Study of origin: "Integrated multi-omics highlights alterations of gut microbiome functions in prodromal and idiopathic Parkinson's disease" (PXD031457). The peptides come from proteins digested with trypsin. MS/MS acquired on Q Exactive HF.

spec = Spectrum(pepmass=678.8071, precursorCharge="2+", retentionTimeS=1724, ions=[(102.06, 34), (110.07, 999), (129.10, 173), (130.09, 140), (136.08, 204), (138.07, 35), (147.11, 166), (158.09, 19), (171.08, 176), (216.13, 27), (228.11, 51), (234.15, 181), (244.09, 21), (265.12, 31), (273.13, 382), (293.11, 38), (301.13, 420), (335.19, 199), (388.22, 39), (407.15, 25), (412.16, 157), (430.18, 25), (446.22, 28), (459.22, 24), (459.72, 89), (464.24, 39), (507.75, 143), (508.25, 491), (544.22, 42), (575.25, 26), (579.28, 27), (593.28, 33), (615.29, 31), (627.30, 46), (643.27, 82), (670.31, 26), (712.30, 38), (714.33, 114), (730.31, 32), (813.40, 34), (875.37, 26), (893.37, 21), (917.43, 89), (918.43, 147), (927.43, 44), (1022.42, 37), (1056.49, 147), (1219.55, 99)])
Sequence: HYENVSYETSK (0.99)
Molecular formula: C59H85N15O22; Precursor error: +0.2 ppm; Bonds covered: 10 of 10; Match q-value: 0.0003; Neutral mass: 1355.600 Da; Order not shown by the fragments: none
Matched peaks:
y(1) +K	147.11
y(2) +S	234.15
y(3) +T	335.19
y(4) +E	464.24
y(5) +Y	627.30
y(6) +S	714.33
y(7) +V	813.40
y(8) +N	927.43
y(9) +E	1056.49
y(10) +Y	1219.55
b(2) +HY	301.13
b(3) +E	430.18
b(4) +N	544.22
b(5) +V	643.27
b(6) +S	730.31
b(7) +Y	893.37
b(8) +E	1022.42
y(1)-H2O	129.10
y(1)-NH3	130.09
y(2)-H2O	216.13
y(4)-H2O	446.22
b(3)-H2O	412.16
b(6)-H2O	712.30
b(7)-H2O	875.37
a(2)	273.13
a(5)	615.29
parent-NH3 2+	670.31
int YE-CO	265.12
int YE	293.11
int YEN	407.15
imm. E	102.06
imm. H	110.07
imm. Y	136.08